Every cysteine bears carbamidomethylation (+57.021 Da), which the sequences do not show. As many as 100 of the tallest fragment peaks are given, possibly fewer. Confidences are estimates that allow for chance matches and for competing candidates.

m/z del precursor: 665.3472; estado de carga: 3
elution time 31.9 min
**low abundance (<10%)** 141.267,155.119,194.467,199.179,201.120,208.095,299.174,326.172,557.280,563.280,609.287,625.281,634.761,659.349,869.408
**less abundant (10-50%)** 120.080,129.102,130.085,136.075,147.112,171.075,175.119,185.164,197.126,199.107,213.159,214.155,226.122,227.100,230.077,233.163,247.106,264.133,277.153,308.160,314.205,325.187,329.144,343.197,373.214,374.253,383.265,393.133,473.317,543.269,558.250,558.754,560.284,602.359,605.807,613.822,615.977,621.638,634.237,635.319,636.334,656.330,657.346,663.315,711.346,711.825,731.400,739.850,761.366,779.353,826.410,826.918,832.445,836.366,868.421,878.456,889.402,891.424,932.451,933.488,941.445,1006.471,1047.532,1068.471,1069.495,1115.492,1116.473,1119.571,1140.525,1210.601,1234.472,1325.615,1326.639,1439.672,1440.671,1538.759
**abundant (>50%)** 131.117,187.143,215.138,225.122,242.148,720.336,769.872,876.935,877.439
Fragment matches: 129.102 is y1-18, 130.085 is y1-17, 136.075 is Y immonium, 147.112 is y1, 214.155 is a2, 225.122 is b2-17, 242.148 is b2, 314.205 is internal-TLV, 325.187 is b3-18, 326.172 is b3-17, 329.144 is internal-VND, 343.197 is b3, 374.253 is y3, 473.317 is y4, 602.359 is y5, 605.807 is y10^2, 663.315 is y11^2, 711.825 is y12-17^2, 720.336 is y12^2, 731.400 is y6, 761.366 is y13-17^2, 769.872 is y13^2, 826.410 is y14^2, 826.918 is y14^2 iso1, 832.445 is y7, 868.421 is y15-17^2, 876.935 is y15^2, 877.439 is y15^2 iso1, 932.451 is y16-17^2, 933.488 is y8, 1047.532 is y9, 1210.601 is y10, 1325.615 is y11, 1439.672 is y12, 1440.671 is y12 iso1, 1538.759 is y13
Candidate: LQTLVNDYNTTEEVARK
Est. probability: 99%
Precursor error: +4.1 ppm | Explained intensity: 47% | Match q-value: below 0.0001 | Species: Caenorhabditis elegans | Observed mass: 1993.020 Da | Residues whose order the peaks leave open: L1-Q2, A15-R16

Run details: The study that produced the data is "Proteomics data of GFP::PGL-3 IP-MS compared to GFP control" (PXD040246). Sample origin: Caenorhabditis elegans. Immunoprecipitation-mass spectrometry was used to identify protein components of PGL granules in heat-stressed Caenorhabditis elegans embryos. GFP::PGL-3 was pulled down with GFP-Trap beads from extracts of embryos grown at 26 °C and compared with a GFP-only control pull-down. Proteins were digested with trypsin. Note that the data were acquired on Orbitrap Exploris 480 with HCD fragmentation.